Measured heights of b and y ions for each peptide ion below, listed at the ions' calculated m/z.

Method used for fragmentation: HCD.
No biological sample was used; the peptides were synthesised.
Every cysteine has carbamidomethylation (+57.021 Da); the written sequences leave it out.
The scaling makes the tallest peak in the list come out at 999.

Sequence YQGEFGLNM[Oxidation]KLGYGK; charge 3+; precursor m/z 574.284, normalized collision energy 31
147.113/128 y(1);204.134/188 y(2);292.129/320 b(2);349.151/34 b(3)
367.198/76 y(3);406.720/18 y(7)++;424.219/215 y(4);463.742/78 y(8)++
520.284/57 y(9)++;537.303/138 y(5);548.795/240 y(10)++;622.329/447 y(11)++
665.398/87 y(6);686.850/52 y(12)++;715.361/999 y(13)++;779.390/96 y(14)++
812.433/72 y(7);926.476/174 y(8);1039.560/39 y(9);1096.582/104 y(10)
1243.650/32 y(11)

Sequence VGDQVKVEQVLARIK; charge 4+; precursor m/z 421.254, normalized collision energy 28
147.113/36 y(1);157.097/53 b(2);244.171/17 y(4)++;260.197/11 y(2)
272.124/22 b(3);300.713/163 y(5)++;314.177/4 b(6)++;350.247/51 y(6)++
352.557/3 y(9)+++;363.711/3 b(7)++;395.256/7 y(10)+++;400.183/77 b(4)
414.277/28 y(7)++;416.298/43 y(3);428.232/20 b(8)++;428.278/7 y(11)+++
470.965/61 y(12)+++;474.940/6 b(13)+++;478.798/36 y(8)++;487.335/514 y(4)
492.261/77 b(9)++;499.251/35 b(5);509.307/127 y(13)+++;512.635/3 b(14)+++
528.314/999 y(14)+++;541.796/5 b(10)++;592.380/178 y(10)++;600.419/617 y(5)
627.346/45 b(6);641.914/174 y(11)++;699.488/146 y(6);705.943/81 y(12)++
711.907/3 b(13)++;726.414/11 b(7);855.457/16 b(8);956.589/14 y(8)
983.516/65 b(9);1055.657/10 y(9)

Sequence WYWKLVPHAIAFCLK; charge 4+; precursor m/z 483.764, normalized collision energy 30
147.113/299 y(1);260.197/332 y(2);350.150/216 b(2);420.228/244 y(3)
480.260/442 y(8)++;528.787/989 y(9)++;567.296/286 y(4);578.321/185 y(10)++
582.657/241 y(14)+++;591.316/80 b(9)++;634.863/173 y(11)++;638.333/999 y(5)
647.858/61 b(10)++;698.910/235 y(12)++;751.417/554 y(6);822.454/649 y(7)
1056.566/180 y(9)

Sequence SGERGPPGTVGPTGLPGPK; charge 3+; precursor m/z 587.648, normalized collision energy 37
147.113/175 y(1);244.166/130 y(2);292.643/72 b(6)++;301.187/94 y(3)
341.169/43 b(7)++;383.727/239 y(8)++;398.240/999 y(4);420.204/55 b(9)++
430.204/51 b(4);487.226/87 b(5);511.324/53 y(5);568.345/199 y(6)
584.279/62 b(6);669.393/302 y(7);682.352/33 b(15)++;738.353/141 b(8)
766.446/248 y(8);823.467/371 y(9);837.452/37 y(18)++;839.401/298 b(9)
938.469/94 b(10);995.490/68 b(11)

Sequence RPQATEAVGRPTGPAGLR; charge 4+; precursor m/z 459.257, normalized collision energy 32
173.116/2 y(3)++;175.119/77 y(1);191.614/39 b(3)++;227.132/12 b(4)++
254.161/218 b(2);257.161/59 y(5)++;277.656/39 b(5)++;285.672/9 y(6)++
288.203/6 y(2);342.177/18 b(6)++;345.224/65 y(3);360.881/12 y(11)+++
377.696/27 b(7)++;382.220/163 b(3);384.722/40 y(8)++;416.262/82 y(4)
453.257/217 b(4);461.256/3 y(14)+++;462.772/25 y(9)++;491.283/999 y(10)++
513.314/34 y(5);533.791/6 b(10)++;540.817/738 y(11)++;554.305/146 b(5)
570.336/37 y(6);576.336/955 y(12)++;582.318/5 b(11)++;632.841/37 b(12)++
640.857/427 y(13)++;661.352/87 b(13)++;671.383/17 y(7);683.347/300 b(6)
691.381/63 y(14)++;726.900/9 y(15)++;754.384/152 b(7);768.436/168 y(8)
924.537/3 y(9)

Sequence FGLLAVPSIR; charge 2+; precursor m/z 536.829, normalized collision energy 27
175.119/24 y(1);205.097/168 b(2);286.182/8 y(5)++;288.203/3 y(2)
318.181/556 b(3);375.235/9 y(3);378.242/19 y(7)++;431.265/84 b(4)
434.784/17 y(8)++;472.288/794 y(4);502.302/118 b(5);571.356/474 y(5)
601.371/63 b(6);642.393/999 y(6);755.477/468 y(7);868.561/34 y(8)
925.583/62 y(9)

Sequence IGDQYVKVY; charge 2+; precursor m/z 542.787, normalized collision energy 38
171.113/409 b(2);182.081/641 y(1);281.150/297 y(2);286.140/356 b(3)
409.245/999 y(3);414.198/163 b(4);508.313/292 y(4);577.262/161 b(5)
671.376/126 y(5);676.330/107 b(6);799.435/52 y(6);804.425/29 b(7)
903.493/37 b(8);914.462/31 y(7);971.483/203 y(8)

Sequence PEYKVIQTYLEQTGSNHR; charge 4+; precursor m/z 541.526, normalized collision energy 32
156.593/37 y(2)++;175.119/371 y(1);213.614/26 y(3)++;227.103/298 b(2)
257.130/91 y(4)++;285.641/157 y(5)++;309.168/38 b(5)++;312.178/182 y(2)
336.165/235 y(6)++;365.710/53 b(6)++;390.166/92 b(3);400.194/72 y(7)++
426.221/161 y(3);429.740/36 b(7)++;464.715/119 y(8)++;480.263/141 b(8)++
513.253/361 y(4);518.261/113 b(4);521.257/170 y(9)++;561.795/264 b(9)++
570.274/999 y(5);602.789/89 y(10)++;617.329/142 b(5);618.337/220 b(10)++
646.334/64 y(16)+++;653.313/180 y(11)++;671.322/629 y(6);682.858/113 b(11)++
689.348/75 y(17)+++;717.342/61 y(12)++;730.413/93 b(6);746.888/44 b(12)++
799.381/164 y(7);823.418/39 y(14)++;858.472/59 b(7);928.423/76 y(8)
1041.507/32 y(9);1122.583/46 b(9)

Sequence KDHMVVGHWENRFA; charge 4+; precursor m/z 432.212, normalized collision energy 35
191.098/67 b(3)++;237.123/61 y(2);244.129/41 b(2);256.618/13 b(4)++
302.153/16 b(8)+++;306.152/19 b(5)++;381.188/355 b(3);393.224/109 y(3)
407.194/16 b(10)+++;411.698/34 y(6)++;445.208/35 b(11)+++;452.727/25 b(8)++
480.228/592 y(7)++;494.907/52 y(12)+++;507.267/561 y(4);508.738/413 y(8)++
512.229/126 b(4);533.249/63 y(13)+++;558.273/391 y(9)++;607.807/164 y(10)++
610.287/12 b(10)++;611.297/29 b(5);636.310/856 y(5);673.327/115 y(11)++
710.365/17 b(6);767.387/31 b(7);822.389/999 y(6);959.448/44 y(7)
1016.470/171 y(8);1115.538/43 y(9)

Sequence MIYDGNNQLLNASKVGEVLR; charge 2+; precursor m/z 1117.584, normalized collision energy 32
175.119/256 y(1);245.132/288 b(2);288.203/166 y(2);387.271/194 y(3)
408.195/103 b(3);573.336/811 y(5);672.404/414 y(6);770.944/80 y(14)++
800.499/147 y(7);856.476/407 y(16)++;887.531/497 y(8);913.990/157 y(17)++
958.568/452 y(9);995.521/392 y(18)++;1049.472/90 b(9);1072.611/999 y(10)
1185.695/852 y(11);1298.779/471 y(12);1426.838/109 y(13);1540.881/118 y(14)
1661.832/121 b(15);1711.945/90 y(16)

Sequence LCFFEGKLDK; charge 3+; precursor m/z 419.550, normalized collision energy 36
147.113/999 y(1);262.140/796 y(2);274.122/383 b(2);280.674/92 y(5)++
375.224/833 y(3);418.729/117 y(7)++;421.190/82 b(3);503.319/192 y(4)
560.340/975 y(5);689.383/819 y(6);836.451/958 y(7)

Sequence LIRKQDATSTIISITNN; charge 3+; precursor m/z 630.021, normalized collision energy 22
133.061/531 y(1);227.175/46 b(2);247.104/381 y(2);348.151/253 y(3)
383.277/40 b(3);461.235/36 y(4);507.291/68 b(9)++;557.814/38 b(10)++
614.356/454 b(11)++;670.898/794 b(12)++;714.414/818 b(13)++;770.956/899 b(14)++
821.480/999 b(15)++;878.502/407 b(16)++;1013.574/31 b(9)

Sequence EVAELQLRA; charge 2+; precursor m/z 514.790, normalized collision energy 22
229.118/340 b(2);246.156/214 y(2);300.155/70 b(3);300.695/30 y(5)++
359.240/333 y(3);365.216/68 y(6)++;400.735/305 y(7)++;429.198/87 b(4)
450.269/34 y(8)++;470.267/141 b(8)++;487.299/630 y(4);542.282/43 b(5)
600.383/822 y(5);670.341/23 b(6);729.425/356 y(6);783.425/28 b(7)
800.462/999 y(7);899.531/10 y(8)